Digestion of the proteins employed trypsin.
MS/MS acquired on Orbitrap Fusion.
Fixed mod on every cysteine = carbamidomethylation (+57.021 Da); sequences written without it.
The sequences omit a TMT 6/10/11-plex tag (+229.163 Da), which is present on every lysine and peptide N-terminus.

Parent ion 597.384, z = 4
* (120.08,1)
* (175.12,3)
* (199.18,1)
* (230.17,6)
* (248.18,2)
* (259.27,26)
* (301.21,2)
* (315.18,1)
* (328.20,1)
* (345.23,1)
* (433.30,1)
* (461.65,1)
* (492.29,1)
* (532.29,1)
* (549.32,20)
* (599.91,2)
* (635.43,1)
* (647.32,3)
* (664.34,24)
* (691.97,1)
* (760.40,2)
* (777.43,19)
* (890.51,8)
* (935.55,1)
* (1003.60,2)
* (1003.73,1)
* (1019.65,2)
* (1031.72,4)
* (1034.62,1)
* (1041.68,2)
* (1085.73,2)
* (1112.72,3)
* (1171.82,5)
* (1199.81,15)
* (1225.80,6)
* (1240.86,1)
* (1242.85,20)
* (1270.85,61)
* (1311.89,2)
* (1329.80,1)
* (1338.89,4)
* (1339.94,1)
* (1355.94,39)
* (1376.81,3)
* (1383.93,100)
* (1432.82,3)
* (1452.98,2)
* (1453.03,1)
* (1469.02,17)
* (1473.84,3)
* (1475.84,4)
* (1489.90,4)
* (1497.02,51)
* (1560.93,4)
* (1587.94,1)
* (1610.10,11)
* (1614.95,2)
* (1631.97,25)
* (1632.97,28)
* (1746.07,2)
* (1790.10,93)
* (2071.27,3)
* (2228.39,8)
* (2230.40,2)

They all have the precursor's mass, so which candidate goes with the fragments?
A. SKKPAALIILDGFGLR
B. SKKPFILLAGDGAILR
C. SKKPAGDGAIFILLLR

A = SKKPAALIILDGFGLR. b and y ions matched in the spectrum: 14 for A, 2 for B and 3 for C.

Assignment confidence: 99%
Fragment assignments: y1 175.12; y3 345.23; y4 492.29; y5 549.32; y6 664.34; y7 777.43; y8 890.51; y9 1003.60; b3 1031.72; b5 1199.81; b6 1270.85; b7 1383.93; b8 1497.02; b9 1610.10; y3-NH3 328.20; y5-NH3 532.29; y6-NH3 647.32; y7-NH3 760.40; a3 1003.73; a5 1171.82; a6 1242.85; a7 1355.94; a8 1469.02; immonium F 120.08; whole tag 230.17